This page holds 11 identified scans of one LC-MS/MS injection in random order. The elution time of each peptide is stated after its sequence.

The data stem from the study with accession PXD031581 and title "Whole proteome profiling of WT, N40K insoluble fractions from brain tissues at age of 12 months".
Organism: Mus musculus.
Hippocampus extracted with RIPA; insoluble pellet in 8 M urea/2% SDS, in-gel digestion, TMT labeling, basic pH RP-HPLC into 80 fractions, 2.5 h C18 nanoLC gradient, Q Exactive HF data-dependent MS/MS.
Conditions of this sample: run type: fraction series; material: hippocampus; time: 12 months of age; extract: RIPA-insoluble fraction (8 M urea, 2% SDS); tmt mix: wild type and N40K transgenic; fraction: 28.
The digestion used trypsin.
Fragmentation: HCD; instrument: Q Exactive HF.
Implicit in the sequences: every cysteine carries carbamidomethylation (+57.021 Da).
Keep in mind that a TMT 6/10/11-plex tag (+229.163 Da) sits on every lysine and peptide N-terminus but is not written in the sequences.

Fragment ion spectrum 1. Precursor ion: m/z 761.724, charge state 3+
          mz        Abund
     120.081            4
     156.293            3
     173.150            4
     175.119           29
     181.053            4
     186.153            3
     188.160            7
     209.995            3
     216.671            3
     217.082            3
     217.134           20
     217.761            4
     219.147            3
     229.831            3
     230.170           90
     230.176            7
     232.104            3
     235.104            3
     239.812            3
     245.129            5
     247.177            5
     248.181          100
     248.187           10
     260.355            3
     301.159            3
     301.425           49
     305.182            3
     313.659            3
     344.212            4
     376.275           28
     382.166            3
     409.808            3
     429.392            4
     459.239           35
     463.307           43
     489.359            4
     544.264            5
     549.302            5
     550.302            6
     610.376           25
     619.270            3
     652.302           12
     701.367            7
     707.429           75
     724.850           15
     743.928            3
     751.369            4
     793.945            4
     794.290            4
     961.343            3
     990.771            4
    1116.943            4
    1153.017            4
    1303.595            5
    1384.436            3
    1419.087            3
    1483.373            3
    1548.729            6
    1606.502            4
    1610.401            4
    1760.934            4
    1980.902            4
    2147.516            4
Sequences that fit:
  NDLERDDTDSSVPFSK	high, 99%
Explained peaks:
F immonium	120.081
intact tag	230.170
b1	344.212
y1	376.275
b2	459.239
y2	463.307
b7^2	544.264
y3	610.376
b9^2	652.302
b4	701.367
y4	707.429
b9	1303.595
Eluted at 46.7 min

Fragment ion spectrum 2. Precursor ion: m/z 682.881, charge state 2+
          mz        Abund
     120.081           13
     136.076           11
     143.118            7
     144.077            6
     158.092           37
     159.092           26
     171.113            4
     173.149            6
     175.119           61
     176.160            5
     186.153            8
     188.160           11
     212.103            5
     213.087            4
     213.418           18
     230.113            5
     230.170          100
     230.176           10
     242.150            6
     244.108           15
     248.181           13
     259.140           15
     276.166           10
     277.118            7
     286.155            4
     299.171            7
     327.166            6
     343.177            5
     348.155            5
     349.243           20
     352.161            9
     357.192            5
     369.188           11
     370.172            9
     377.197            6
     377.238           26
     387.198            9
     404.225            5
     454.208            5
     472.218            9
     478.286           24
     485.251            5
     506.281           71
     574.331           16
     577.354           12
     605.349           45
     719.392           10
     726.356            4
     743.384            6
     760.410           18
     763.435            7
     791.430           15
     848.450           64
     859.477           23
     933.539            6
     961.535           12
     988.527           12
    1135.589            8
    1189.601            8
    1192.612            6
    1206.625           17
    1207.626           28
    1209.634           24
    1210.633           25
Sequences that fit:
  FEVWGLQTR	high, 99%
Explained peaks:
F immonium	120.081
int(GL-CO)	143.118
y1-NH3	158.092
W immonium	159.092
int(GL)	171.113
y1	175.119
int(QT-H2O)	212.103
int(QT)	230.113
intact tag	230.170
int(LQ)	242.150
int(WG)	244.108
y2-NH3	259.140
y2	276.166
int(VW)	286.155
int(GLQ)	299.171
int(VWG)	343.177
a1	349.243
int(WGL)	357.192
b1	377.238
y3-NH3	387.198
y3	404.225
int(EVWG)	472.218
a2	478.286
int(WGLQ)	485.251
b2	506.281
y5	574.331
a3	577.354
b3	605.349
y6-NH3	743.384
y6	760.410
a4	763.435
b4	791.430
b5	848.450
y7	859.477
a6	933.539
b6	961.535
y8	988.527
Eluted at 82.4 min

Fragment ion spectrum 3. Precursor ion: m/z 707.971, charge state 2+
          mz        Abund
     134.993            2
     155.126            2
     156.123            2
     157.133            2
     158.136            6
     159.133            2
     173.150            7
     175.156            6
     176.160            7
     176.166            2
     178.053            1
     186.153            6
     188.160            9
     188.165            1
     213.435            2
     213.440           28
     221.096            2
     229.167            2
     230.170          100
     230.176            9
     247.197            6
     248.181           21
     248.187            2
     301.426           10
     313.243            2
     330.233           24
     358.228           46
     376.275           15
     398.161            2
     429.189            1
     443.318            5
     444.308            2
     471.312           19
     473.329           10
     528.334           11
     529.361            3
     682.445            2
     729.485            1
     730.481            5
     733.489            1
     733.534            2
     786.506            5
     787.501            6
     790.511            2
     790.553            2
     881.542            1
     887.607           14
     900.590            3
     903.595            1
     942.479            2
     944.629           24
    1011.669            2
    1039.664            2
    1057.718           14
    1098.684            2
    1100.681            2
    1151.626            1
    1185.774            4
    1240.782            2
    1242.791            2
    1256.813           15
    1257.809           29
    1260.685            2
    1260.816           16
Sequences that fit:
  QLGPGKK	high, 99%
Explained peaks:
intact tag	230.170
a1	330.233
b1	358.228
y1	376.275
a2	443.318
y4^2	444.308
b2	471.312
b3	528.334
y6^2	529.361
y2	733.534
y3	790.553
y4	887.607
y5	944.629
a6	1011.669
b6	1039.664
y6	1057.718
Eluted at 27.3 min

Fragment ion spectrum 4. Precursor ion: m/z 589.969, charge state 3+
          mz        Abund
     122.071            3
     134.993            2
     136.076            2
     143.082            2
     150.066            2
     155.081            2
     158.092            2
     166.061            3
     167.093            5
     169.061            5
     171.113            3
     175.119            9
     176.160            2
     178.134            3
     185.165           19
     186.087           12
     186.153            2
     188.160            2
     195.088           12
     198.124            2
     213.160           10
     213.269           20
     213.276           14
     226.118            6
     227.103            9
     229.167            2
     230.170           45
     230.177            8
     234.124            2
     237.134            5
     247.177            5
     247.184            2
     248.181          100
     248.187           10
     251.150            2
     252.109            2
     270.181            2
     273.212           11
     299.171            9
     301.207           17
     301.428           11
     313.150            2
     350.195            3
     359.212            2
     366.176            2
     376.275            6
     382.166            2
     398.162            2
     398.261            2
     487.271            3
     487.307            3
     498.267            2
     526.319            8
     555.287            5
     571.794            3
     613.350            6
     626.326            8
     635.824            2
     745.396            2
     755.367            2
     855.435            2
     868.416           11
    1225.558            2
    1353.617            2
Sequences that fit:
  APQSM(+15.99)RPEAGPREP	fairly high, 90%
Explained peaks:
y2-H2O	227.103
intact tag	230.170
a1	273.212
b1	301.207
b2	398.261
y4	498.267
b3	526.319
y5	555.287
b8^2	571.794
b4	613.350
y6	626.326
b10^2	635.824
y7	755.367
y11-NH3	1225.558
y12-NH3	1353.617
Eluted at 22.3 min

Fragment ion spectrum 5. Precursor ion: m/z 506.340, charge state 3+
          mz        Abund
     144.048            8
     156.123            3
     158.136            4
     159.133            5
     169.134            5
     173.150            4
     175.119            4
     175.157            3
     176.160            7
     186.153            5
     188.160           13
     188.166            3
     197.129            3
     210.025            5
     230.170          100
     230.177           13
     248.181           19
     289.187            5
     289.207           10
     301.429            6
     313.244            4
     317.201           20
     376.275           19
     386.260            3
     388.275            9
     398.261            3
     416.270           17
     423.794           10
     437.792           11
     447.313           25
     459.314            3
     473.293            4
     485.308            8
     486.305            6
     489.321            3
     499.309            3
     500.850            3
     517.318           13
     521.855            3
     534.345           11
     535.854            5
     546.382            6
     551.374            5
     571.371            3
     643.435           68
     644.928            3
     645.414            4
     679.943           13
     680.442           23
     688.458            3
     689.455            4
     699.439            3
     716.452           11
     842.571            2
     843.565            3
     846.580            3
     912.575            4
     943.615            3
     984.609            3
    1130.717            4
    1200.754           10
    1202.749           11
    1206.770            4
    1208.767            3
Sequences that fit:
  SVTKPVAK	high, 99%
Explained peaks:
intact tag	230.170
a1	289.207
b1	317.201
y1	376.275
a2	388.275
b2-H2O	398.261
b2	416.270
b4^2	437.792
y2	447.313
a3	489.321
b3-H2O	499.309
y5^2	500.850
b3	517.318
b6^2	535.854
y3	546.382
y6^2	551.374
b7^2	571.371
y4	643.435
Eluted at 31.8 min

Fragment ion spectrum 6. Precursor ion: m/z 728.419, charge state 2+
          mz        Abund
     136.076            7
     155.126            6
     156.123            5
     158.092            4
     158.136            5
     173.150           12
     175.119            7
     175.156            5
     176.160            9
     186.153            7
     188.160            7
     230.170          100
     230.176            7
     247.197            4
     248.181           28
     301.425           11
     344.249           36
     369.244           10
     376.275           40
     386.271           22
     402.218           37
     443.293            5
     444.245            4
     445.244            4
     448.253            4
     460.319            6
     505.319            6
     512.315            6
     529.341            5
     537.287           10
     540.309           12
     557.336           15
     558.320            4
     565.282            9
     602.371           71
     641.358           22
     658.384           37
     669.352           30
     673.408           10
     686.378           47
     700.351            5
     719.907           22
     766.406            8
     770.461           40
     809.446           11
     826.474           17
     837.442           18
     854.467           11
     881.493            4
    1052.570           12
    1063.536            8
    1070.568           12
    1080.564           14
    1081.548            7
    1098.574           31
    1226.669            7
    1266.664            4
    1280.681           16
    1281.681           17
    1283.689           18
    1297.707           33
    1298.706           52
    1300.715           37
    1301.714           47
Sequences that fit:
  RGNEPAPEK	high, 99%
Explained peaks:
intact tag	230.170
y1	376.275
b1	386.271
b2	443.293
y2	505.319
a3	529.341
b3-NH3	540.309
b3	557.336
y3	602.371
a4	658.384
b4-NH3	669.352
y4	673.408
b4	686.378
parent-NH3^2	719.907
b5-NH3	766.406
y5	770.461
a6	826.474
b6-NH3	837.442
b6	854.467
y6-H2O	881.493
a8	1052.570
b8-NH3	1063.536
y8	1070.568
b8	1080.564
Eluted at 19.0 min

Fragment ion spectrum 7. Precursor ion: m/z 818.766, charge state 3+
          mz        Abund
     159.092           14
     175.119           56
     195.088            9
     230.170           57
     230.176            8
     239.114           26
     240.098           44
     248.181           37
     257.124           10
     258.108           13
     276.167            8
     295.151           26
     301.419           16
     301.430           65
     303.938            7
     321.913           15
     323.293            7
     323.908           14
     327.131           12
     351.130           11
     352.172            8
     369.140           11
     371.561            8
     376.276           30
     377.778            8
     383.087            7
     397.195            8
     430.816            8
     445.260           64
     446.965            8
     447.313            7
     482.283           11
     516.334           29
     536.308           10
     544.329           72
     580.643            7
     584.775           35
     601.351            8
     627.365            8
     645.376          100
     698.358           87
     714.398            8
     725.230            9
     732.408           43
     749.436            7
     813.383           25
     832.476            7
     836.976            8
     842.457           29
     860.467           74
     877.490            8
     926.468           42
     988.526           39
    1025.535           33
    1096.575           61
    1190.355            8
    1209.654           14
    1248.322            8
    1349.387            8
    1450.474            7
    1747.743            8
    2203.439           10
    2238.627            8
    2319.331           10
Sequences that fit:
  SQVTSQQQELAVLDSELGHR	high, 99%
Explained peaks:
y1	175.119
int(GH)	195.088
intact tag	230.170
int(QE-H2O)	240.098
int(QQ)	257.124
int(QE)	258.108
y2-NH3	295.151
y3-NH3	352.172
b2	445.260
y4	482.283
a3	516.334
b3	544.329
b4-H2O	627.365
b4	645.376
y6	698.358
b5-H2O	714.398
b5	732.408
y7	813.383
a6	832.476
b6-H2O	842.457
b6	860.467
y8	926.468
b7	988.526
y9	1025.535
y10	1096.575
y11	1209.654
Eluted at 77.7 min

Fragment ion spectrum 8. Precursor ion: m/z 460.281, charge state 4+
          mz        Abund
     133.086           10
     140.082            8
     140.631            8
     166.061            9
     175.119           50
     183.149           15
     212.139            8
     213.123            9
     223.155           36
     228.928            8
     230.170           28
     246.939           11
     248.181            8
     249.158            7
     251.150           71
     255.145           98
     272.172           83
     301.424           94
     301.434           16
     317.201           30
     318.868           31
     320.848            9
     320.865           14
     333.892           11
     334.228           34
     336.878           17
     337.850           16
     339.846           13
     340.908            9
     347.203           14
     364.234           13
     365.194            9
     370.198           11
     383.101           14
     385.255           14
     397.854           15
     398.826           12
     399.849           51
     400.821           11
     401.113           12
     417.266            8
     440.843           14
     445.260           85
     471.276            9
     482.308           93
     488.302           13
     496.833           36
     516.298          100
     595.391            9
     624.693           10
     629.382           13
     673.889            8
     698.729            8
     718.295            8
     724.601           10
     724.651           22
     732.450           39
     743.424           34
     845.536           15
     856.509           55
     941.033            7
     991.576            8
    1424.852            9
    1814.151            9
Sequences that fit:
  SQALNIHLHLPLPR	high, 99%
Explained peaks:
y1	175.119
int(IH-CO)	223.155
intact tag	230.170
int(IH)	251.150
y2-NH3	255.145
y2	272.172
b1	317.201
int(IHL)	364.234
int(NIH)	365.194
y3	385.255
a2	417.266
b2	445.260
y4	482.308
a3	488.302
b3	516.298
y5	595.391
b4	629.382
y6	732.450
b5	743.424
y7	845.536
b6	856.509
Eluted at 83.0 min

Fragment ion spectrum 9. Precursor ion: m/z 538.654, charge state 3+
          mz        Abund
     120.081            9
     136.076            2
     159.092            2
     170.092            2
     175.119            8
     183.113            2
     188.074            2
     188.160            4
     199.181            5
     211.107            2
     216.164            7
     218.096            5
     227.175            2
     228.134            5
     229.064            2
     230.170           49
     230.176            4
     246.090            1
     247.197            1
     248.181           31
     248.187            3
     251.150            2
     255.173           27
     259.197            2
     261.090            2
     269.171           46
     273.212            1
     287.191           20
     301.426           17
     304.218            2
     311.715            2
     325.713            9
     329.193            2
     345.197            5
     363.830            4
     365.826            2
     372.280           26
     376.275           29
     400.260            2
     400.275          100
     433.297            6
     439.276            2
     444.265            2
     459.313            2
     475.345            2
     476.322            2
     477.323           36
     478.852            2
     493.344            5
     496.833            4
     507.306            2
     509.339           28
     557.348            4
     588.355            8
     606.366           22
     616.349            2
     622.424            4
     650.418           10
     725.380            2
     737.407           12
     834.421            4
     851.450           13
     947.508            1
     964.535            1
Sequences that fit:
  GLHLLNMETK	high, 99%
Explained peaks:
int(LL-CO)	199.181
int(NM-CO)	218.096
int(LL)	227.175
int(LN)	228.134
intact tag	230.170
int(NM)	246.090
int(LH)	251.150
a1	259.197
int(ME)	261.090
b3^2	269.171
b1	287.191
b4^2	325.713
a2	372.280
y1	376.275
b2	400.275
b6^2	439.276
y2-H2O	459.313
y2	477.323
a3	509.339
y3-H2O	588.355
y3	606.366
a4	622.424
b4	650.418
y4	737.407
y5-NH3	834.421
y5	851.450
y6-NH3	947.508
y6	964.535
Eluted at 64.1 min

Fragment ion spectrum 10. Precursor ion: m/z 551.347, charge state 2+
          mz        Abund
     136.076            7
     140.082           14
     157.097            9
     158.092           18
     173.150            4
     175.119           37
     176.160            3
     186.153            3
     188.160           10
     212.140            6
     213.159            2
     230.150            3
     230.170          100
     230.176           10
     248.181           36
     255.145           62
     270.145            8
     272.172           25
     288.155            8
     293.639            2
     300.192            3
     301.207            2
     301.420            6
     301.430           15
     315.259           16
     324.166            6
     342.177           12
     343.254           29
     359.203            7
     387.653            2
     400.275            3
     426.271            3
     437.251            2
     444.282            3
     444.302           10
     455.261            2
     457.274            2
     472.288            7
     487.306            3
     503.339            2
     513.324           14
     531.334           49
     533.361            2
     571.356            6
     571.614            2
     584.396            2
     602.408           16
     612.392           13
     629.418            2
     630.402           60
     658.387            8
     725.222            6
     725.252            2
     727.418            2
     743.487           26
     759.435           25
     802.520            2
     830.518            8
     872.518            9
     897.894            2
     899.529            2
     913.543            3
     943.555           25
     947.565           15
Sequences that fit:
  LTSVLSPR	high, 99%
Explained peaks:
y1-NH3	158.092
y1	175.119
int(VL)	213.159
intact tag	230.170
y2-NH3	255.145
int(TSV-H2O)	270.145
y2	272.172
int(TSV)	288.155
int(SVL)	300.192
a1	315.259
y3-NH3	342.177
b1	343.254
y3	359.203
b2	444.302
y4-NH3	455.261
y4	472.288
a3	503.339
b3-H2O	513.324
b3	531.334
y5	571.356
a4	602.408
b4-H2O	612.392
b4	630.402
y6	658.387
b5	743.487
y7	759.435
a6	802.520
b6	830.518
Eluted at 52.6 min

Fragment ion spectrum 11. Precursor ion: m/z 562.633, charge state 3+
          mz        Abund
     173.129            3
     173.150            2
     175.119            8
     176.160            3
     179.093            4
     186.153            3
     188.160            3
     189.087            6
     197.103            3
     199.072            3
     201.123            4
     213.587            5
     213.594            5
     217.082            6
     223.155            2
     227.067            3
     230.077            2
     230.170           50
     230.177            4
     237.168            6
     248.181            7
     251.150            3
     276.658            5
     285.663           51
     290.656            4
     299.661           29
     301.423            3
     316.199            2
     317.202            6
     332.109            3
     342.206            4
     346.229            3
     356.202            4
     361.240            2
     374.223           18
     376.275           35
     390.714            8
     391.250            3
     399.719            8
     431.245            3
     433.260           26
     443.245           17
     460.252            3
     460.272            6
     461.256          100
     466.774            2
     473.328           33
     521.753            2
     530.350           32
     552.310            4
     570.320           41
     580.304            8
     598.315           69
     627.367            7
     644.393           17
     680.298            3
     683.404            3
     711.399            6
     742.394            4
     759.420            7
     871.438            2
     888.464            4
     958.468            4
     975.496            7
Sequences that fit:
  SGSHLSEDNGPK	high, 99%
Explained peaks:
int(LS-CO)	173.129
int(SE-CO)	189.087
int(SE-H2O)	199.072
int(LS)	201.123
int(SE)	217.082
int(HL-CO)	223.155
int(DN)	230.077
intact tag	230.170
y2^2	237.168
int(HL)	251.150
b4-H2O^2	290.656
b4^2	299.661
b1	317.202
int(SED)	332.109
a2	346.229
b5^2	356.202
b2	374.223
y1	376.275
b6-H2O^2	390.714
b6^2	399.719
a3	433.260
b3-H2O	443.245
b3	461.256
y2	473.328
b8^2	521.753
y3	530.350
a4	570.320
b4-H2O	580.304
b4	598.315
y4-NH3	627.367
y4	644.393
a5	683.404
b5	711.399
y5-NH3	742.394
y5	759.420
y6-NH3	871.438
y6	888.464
y7-NH3	958.468
y7	975.496
Eluted at 20.0 min